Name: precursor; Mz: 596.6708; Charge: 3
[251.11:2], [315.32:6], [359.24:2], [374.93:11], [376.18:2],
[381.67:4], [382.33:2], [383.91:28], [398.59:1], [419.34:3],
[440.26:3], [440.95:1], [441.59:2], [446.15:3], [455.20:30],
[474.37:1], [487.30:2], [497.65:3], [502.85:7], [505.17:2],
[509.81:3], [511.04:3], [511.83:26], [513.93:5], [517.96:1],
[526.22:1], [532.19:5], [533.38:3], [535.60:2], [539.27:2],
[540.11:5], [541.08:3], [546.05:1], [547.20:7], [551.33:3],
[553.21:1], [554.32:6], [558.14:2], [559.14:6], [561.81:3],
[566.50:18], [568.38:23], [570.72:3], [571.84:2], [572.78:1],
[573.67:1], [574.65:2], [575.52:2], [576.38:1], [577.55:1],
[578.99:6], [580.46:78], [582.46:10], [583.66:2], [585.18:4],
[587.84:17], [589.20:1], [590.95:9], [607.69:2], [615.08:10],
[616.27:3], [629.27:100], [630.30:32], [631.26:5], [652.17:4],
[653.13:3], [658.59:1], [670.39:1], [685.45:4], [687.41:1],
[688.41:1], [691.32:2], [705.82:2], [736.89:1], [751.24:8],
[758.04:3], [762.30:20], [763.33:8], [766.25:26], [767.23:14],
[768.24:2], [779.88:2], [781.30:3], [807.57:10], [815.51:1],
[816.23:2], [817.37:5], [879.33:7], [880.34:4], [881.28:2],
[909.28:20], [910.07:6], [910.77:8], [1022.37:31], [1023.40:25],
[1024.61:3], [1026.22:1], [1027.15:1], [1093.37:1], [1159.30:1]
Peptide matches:
  [TMT6plex]-WAQFFIHPLMIR (0.99)
Chemical formula: C85[13C]4H131N20[15N]O16S; Share of listed intensity explained: 62%; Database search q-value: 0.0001; Source protein: Nardilysin (Nrdc, Q8BHG1); Location: 301-312; Observed mass: 1786.991 Da
Interpreted peaks:
532.19  y4
629.27  y5
766.25  y6
383.91  y6++
879.33  y7
440.26  y7++
615.08  b3
762.30  b4
909.28  b5
455.20  b5++
1022.37  b6
511.83  b6++
580.46  b7++
807.57  b11++
616.27  b3 13C
630.30  y5 13C
763.33  b4 13C
767.23  y6 13C
880.34  y7 13C
1023.40  b6 13C

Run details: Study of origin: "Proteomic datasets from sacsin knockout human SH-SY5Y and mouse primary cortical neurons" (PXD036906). Source organism: Mus musculus. Proteolytic enzyme: trypsin. Tandem mass spectra were obtained by CID. Fragments were measured at unit resolution, so match them within 0.5 m/z.